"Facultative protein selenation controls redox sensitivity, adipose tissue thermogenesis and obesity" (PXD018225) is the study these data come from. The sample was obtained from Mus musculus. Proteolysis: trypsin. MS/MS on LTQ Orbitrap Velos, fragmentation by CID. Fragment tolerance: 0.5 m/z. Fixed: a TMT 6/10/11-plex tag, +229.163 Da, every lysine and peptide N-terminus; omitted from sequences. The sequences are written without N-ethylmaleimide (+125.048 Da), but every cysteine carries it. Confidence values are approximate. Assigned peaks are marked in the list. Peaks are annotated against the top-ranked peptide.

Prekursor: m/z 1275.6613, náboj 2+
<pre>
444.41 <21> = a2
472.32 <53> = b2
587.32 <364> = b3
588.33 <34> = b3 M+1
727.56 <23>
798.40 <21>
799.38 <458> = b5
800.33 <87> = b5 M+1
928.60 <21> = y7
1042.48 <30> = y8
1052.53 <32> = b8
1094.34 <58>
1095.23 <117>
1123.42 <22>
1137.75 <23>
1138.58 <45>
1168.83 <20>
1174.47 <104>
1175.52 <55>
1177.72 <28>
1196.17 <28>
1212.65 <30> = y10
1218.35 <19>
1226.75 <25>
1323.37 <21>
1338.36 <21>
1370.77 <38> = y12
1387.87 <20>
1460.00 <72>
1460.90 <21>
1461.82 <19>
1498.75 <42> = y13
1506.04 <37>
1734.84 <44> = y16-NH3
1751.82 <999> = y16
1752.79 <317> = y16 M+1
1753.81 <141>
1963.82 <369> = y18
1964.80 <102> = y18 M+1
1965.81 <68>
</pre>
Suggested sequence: LEDPDPGVQSAAVNVICELAR, probability 0.90
Molecular formula: C107[13C]4H181N28[15N]O37S | Calculated monoisotopic mass: 2549.2998 Da | Matched intensity: 75% | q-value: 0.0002 | Organism: Mus musculus | Observed mass: 2549.308 Da | Residues the ladder does not order: L1-E2, P4-D5, P6-V8, S10-A11, A12-V13, V15-R21